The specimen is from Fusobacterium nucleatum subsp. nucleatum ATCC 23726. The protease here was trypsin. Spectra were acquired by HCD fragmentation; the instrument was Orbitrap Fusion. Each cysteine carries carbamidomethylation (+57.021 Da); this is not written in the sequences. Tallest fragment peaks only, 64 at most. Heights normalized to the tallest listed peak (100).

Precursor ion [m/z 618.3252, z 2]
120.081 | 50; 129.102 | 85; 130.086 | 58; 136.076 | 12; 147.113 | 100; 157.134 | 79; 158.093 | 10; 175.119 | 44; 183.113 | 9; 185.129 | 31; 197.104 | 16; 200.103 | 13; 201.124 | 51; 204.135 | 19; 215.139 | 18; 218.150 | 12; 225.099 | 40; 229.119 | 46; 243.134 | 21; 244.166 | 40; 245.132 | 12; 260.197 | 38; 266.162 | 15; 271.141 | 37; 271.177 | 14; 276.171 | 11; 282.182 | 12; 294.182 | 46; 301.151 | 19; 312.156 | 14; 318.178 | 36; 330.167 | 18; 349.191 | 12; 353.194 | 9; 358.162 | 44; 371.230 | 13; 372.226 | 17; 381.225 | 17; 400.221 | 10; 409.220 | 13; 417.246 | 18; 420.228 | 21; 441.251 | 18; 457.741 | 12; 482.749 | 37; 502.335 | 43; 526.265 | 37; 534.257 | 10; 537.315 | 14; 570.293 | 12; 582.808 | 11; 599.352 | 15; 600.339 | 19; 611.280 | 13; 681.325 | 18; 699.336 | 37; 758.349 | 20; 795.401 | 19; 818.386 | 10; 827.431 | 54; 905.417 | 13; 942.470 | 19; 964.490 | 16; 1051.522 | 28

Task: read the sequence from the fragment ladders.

The precursor's neutral mass is 1234.636 Da, given m/z 618.3252 and charge 2+.

y ladder, read from the C-terminal end, beginning with water plus a proton (19.018):
y1 147.113: +128.095 = K
y2 294.182: +147.069 = F
y3 441.251: +147.069 = F
y4 570.293: +129.042 = E
y5 699.336: +129.043 = E
y6 827.431: +128.095 = K
y7 964.490: +137.059 = H
y8 1051.522: +87.032 = S
MH+ minus the last y ion: 184.12 = possibly A + L/I

b series, N-terminal residue first, counted from a proton (1.007):
b2 185.129: +184.122 = possibly A + L/I
b4 409.220: +224.091 = possibly H + S
b5 537.315: +128.095 = K
b7 795.401: +258.086 = tentatively E + E
b8 942.470: +147.069 = F
Last b -> MH+ - H2O (whole peptide): 275.16 = possibly F + K

Combined: <184.122>SHKEEFFK. These steps give only the mass of each gap.

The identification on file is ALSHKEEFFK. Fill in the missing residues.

AL accounts for the 184.122 gap (calc. 184.121).
The peptide's calculated mass is 1234.635 Da.

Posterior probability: 0.99
Ion assignments:
- y1, 147.113
- y1-H2O, 129.102
- a2, 157.134
- y1-NH3, 130.086
- y6, 827.431
- internal-LS, 201.124
- imm(F), 120.081
- y2, 294.182
- a3, 244.166
- internal-SH, 225.099
- y7^2+, 482.749
- y8^2+, 526.265
- y5, 699.336
- b2, 185.129
- y8, 1051.522
- b8, 942.470
- b7, 795.401
- y3, 441.251
- y5-H2O, 681.325
- a4, 381.225
- internal-SH-CO, 197.104
- y7, 964.490
- internal-HK, 266.162
- b5, 537.315
- b4, 409.220
- y4, 570.293
- y9^2+, 582.808
- y2-H2O, 276.171
- internal-KEEF, 534.257
- internal-LS-H2O, 183.113
- internal-SHK, 353.194